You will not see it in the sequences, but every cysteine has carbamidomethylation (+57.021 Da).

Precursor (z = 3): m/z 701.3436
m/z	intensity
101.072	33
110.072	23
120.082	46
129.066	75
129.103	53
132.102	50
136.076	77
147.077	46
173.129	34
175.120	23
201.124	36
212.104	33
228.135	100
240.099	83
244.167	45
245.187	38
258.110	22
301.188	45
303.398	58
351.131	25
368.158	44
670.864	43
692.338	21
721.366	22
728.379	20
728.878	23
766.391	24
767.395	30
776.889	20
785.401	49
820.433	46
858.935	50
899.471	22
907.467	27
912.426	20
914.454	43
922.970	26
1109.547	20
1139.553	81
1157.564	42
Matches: {"EQQFNDWVRPEQMLGPK": "99%"}
Formula: C93H140N26O28S; Calculated mass: 2101.0051 Da; Mass error: +1.8 ppm; Source protein: fumarate hydratase (Fum1, Q8SXM1); Residues: 479-495; Protein's organism: Drosophila melanogaster; Measured neutral mass: 2101.009 Da; Specificity: one end was not made by the enzyme; Order not fixed by the main ion series: E1-Q2, W7-R9, P10-L14, P16-K17
Peak labels: b2-18 (240.099) | y1-18 (129.103) | y14(2+) (858.935) | y13(2+) (785.401) | immonium F (120.082) | y3 (301.188) | y2 (244.167) | b3-18 (368.158) | y11(2+) (670.864) | y15-17(2+) (914.454) | immonium Q (101.072) | y15(2+) (922.970) | y12(2+) M+1 (728.878) | y8 (899.471) | b2 (258.110) | y13-17(2+) (776.889) | y12(2+) (728.379)

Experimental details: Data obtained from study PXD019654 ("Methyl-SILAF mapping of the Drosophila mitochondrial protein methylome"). The biological source of the sample is Drosophila melanogaster. enzyme=trypsin. The spectra were recorded with HCD fragmentation.